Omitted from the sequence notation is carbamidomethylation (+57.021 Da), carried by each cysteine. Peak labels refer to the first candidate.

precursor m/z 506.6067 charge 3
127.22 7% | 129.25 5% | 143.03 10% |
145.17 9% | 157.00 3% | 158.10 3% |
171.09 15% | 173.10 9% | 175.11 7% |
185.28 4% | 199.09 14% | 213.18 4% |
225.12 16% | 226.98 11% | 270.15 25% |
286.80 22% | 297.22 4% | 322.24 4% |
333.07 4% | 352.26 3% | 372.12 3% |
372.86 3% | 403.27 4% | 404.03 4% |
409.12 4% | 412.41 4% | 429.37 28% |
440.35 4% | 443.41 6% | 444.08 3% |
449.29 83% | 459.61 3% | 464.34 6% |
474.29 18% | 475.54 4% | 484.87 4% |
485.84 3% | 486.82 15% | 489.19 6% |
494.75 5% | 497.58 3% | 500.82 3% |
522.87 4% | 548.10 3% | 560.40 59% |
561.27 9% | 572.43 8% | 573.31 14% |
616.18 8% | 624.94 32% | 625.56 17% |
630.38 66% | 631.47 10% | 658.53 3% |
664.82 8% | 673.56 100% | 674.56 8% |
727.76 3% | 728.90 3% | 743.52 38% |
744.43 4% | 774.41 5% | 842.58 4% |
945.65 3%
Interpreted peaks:
175.11,y1+ +R
572.43,y4+ +IKR
372.86,y6++ +GD
429.37,y7++ +L
486.82,y8++ +D
560.40,y9++ +F
624.94,y10++ +E
673.56,y11++ +P
449.29,y11+++
173.10,b2+ +AT
270.15,b3+ +P
774.41,b7+
158.10,y1-NH3+
145.17,a2+
286.80,y7+++ or y4++
664.82,y11-NH3++ or y11-H2O++
Shortlist:
1. ATPEFDLGDIKRR (99%)
Elemental formula: C66H108N20O21
Precursor mass error: -1.0 ppm
Matched intensity: 52%
Backbone bonds with an ion: 8 of 12
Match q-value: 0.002
From protein: Ribosome-recycling factor (frr, A9W4H6)
Protein positions: 2-14
Observed mass: 1516.798 Da
Stretches of unproven order: A1-T2, G8-D9, I10-R12

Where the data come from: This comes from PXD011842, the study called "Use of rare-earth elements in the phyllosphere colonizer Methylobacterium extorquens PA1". Sample from Methylorubrum extorquens PA1. The sample: strain: PA1; material: bacterial cells. Enzymatic digestion was performed using trypsin. Recorded with HCD fragmentation (instrument: Orbitrap Fusion). The fragment scans are low resolution (about ±0.5 m/z).